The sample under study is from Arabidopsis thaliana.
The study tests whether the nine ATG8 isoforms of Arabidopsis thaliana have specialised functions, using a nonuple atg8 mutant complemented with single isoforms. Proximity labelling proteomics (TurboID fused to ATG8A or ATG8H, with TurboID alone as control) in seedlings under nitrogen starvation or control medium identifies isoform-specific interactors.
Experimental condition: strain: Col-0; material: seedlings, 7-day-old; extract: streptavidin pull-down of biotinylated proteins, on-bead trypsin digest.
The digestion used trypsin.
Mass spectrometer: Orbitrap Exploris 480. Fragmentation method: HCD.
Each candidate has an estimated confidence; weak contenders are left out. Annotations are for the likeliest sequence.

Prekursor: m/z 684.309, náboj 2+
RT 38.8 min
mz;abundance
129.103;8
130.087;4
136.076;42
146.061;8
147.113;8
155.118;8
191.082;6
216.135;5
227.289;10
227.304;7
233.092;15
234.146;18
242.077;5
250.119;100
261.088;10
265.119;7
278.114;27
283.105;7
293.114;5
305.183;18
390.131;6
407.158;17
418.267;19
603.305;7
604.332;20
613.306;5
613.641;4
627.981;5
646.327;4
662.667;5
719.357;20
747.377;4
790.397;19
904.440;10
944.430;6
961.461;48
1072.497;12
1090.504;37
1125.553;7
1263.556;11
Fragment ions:
250.119: a(2)
961.461: y(10)
136.076: imm Y
1090.504: y(11)
278.114: b(2)
604.332: y(6)
719.357: y(7)
418.267: y(4)
790.397: y(8)
305.183: y(3)
234.146: y(2)
407.158: b(3)
1072.497: y(11)-18
904.440: y(9)
261.088: b(2)-17
129.103: y(1)-18
147.113: y(1)
265.119: internal YE-28
390.131: b(3)-17
944.430: y(10)-17
293.114: internal YE
216.135: y(2)-18
130.087: y(1)-17
Hits:
- NYEGNADGEIASK	very strong
Mods: none; Molecular formula: C56H86N16O24; Intensity explained: 80%